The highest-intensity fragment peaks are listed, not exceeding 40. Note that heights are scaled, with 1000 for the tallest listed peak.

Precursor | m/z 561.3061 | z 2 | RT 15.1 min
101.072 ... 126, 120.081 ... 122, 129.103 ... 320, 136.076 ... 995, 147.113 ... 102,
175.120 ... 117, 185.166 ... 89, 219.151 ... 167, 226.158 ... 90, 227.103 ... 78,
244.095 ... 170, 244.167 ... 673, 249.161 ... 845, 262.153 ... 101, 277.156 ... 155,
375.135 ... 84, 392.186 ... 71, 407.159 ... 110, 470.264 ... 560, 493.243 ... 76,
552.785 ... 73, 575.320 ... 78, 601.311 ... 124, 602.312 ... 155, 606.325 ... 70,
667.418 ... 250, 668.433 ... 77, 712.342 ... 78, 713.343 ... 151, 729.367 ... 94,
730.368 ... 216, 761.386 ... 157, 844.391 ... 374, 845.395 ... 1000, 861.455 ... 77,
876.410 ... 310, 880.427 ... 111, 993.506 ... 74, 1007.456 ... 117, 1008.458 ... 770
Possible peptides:
1. KLFDDQISR 0.90
Calculated monoisotopic mass: 1120.5877 Da; Backbone bonds with an ion: 4 of 8; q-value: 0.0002; Protein match: DUF4391 domain-containing protein (DEACI_1509, A0A8S0XB74); Protein positions: 31-39; Protein's organism: Acididesulfobacillus acetoxydans; Residues whose order the peaks leave open: F3-I7
Identified fragments: y1 = 175.120; y2 = 262.153; y7 = 880.427; y8 = 993.506; b6-H2O = 729.367; p-NH3^2 = 552.785; imm Q = 101.072; imm F = 120.081

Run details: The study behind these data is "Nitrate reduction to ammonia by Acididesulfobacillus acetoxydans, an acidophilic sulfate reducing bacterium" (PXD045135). This sample is of Acididesulfobacillus acetoxydans origin. The sample: strain: DSM 29876; material: cells; medium: anoxic basal medium with glycerol and yeast extract; time: mid-exponential phase; treatment: nitrate as electron acceptor (20 mM nitrate). Proteolysis was carried out with trypsin. Fragmentation was carried out by HCD, with Orbitrap Exploris 480 as the instrument.